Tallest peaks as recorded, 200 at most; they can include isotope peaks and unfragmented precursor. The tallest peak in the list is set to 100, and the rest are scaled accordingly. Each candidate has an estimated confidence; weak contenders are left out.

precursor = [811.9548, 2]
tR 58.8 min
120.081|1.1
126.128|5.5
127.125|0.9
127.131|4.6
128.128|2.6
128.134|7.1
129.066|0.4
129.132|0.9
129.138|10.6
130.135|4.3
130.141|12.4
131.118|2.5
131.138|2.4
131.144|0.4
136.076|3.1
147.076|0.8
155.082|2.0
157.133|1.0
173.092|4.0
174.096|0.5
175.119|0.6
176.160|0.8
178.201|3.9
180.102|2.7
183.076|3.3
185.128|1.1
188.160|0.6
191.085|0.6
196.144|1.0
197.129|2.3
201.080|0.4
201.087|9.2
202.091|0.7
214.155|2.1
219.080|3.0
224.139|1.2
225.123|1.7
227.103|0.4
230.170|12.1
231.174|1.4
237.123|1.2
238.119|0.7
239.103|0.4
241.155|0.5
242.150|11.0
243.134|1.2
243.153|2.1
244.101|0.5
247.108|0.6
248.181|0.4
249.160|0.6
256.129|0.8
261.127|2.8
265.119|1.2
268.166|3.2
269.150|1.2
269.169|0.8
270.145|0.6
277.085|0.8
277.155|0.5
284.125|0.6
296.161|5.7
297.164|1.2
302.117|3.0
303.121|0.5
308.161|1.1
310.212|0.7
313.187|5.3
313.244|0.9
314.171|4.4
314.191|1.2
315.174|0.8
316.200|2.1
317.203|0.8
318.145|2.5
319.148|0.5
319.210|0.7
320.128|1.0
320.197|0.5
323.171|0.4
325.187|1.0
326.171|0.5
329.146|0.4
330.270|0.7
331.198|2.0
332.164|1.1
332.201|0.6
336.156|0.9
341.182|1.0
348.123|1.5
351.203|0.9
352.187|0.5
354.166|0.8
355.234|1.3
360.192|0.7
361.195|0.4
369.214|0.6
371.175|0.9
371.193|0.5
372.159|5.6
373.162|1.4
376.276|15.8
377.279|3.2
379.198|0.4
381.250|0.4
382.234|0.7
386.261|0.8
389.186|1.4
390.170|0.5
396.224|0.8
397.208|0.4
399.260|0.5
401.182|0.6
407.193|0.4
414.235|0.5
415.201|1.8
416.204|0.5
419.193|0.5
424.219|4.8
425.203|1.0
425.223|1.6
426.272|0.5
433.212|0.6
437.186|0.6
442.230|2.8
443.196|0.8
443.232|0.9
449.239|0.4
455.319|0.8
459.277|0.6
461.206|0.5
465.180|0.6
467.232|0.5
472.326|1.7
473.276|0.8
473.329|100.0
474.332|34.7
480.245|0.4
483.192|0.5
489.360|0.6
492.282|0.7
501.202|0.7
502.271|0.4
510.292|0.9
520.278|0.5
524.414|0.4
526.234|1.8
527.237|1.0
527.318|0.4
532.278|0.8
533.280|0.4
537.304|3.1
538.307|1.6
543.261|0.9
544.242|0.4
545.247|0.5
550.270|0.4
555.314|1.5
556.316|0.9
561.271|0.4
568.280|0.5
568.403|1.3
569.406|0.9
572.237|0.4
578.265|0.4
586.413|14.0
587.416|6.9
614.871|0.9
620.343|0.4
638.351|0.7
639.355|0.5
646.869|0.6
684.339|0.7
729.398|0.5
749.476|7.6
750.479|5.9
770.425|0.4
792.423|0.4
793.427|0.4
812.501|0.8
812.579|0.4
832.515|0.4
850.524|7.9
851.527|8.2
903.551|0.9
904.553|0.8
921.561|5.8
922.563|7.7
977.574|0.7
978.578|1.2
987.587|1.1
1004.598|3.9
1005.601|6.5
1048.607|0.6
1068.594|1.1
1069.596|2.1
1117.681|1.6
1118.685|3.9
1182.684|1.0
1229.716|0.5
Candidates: {"EALQLM(+15.99)ATYLPK(+229.16)": "confident"}
Chemical formula: C71[13C]4H124N15[15N]O21S; Mass error: -0.1 ppm; Bond coverage: 10 of 11; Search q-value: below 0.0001; Species: Mus musculus
Interpreted peaks: 126.128 -> reporter, 127.125 -> reporter, 127.131 -> reporter, 128.128 -> reporter, 128.134 -> reporter, 129.132 -> reporter, 129.138 -> reporter, 130.135 -> reporter, 130.141 -> reporter, 131.138 -> reporter, 131.144 -> reporter, 136.076 -> imm. Y, 157.133 -> int(AL-CO), 173.092 -> a2, 174.096 -> a2 13C, 183.076 -> b2-H2O, 185.128 -> int(AL), 191.085 -> int(M(+15.99)A-CO), 201.087 -> b2, 202.091 -> b2 13C, 214.155 -> int(LQ-CO), 219.080 -> int(M(+15.99)A), 230.170 -> intact tag, 231.174 -> intact tag 13C, 237.123 -> int(TY-CO), 242.150 -> int(LQ), 243.153 -> int(LQ) 13C, 247.108 -> int(TY-H2O), 249.160 -> int(YL-CO), 261.127 -> int(LM(+15.99)), 265.119 -> int(TY), 277.155 -> int(YL), 296.161 -> b3-H2O, 297.164 -> b3-H2O 13C, 302.117 -> int(M(+15.99)AT-H2O), 303.121 -> int(M(+15.99)AT-H2O) 13C, 313.187 -> int(ALQ), 314.171 -> b3, 314.191 -> int(ALQ) 13C, 315.174 -> b3 13C, 318.145 -> int(ATY-H2O), 319.148 -> int(ATY-H2O) 13C, 320.128 -> int(M(+15.99)AT), 332.164 -> int(LM(+15.99)A), 336.156 -> int(ATY), 355.234 -> int(LQL), 376.276 -> y1, 377.279 -> y1 13C, 389.186 -> int(QLM(+15.99)), 414.235 -> a4, 424.219 -> b4-H2O, 425.203 -> b4-NH3, 425.223 -> b4-H2O 13C, 426.272 -> int(ALQL), 433.212 -> int(LM(+15.99)AT), 442.230 -> b4, 443.232 -> b4 13C, 449.239 -> int(ATYL), 455.319 -> y2-H2O, 473.329 -> y2, 474.332 -> y2 13C, 483.192 -> int(M(+15.99)ATY), 502.271 -> int(LQLM(+15.99)), 527.318 -> a5, 537.304 -> b5-H2O, 538.307 -> b5-H2O 13C, 555.314 -> b5, 556.316 -> b5 13C, 568.403 -> y3-H2O, 569.406 -> y3-H2O 13C, 586.413 -> y3, 587.416 -> y3 13C, 638.351 -> b6-CH4SO, 639.355 -> b6-CH4SO 13C, 684.339 -> b6-H2O, 749.476 -> y4, 750.479 -> y4 13C, 832.515 -> y5-H2O, 850.524 -> y5, 851.527 -> y5 13C, 903.551 -> y6-H2O, 904.553 -> y6-H2O 13C, 921.561 -> y6, 1004.598 -> y7-CH4SO, 1068.594 -> y7, 1117.681 -> y8-CH4SO

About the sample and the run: Biological source: Mus musculus. Conditions of this sample: run type: fraction series; material: liver; genotype: Hlcs floxed; time: 24 h fasted; tmt mix: eGFP-injected control and iCre-injected Hlcs liver knockout; fraction: 13. Protease: trypsin. Instrument used: Orbitrap Fusion Lumos. Fragmentation used: HCD.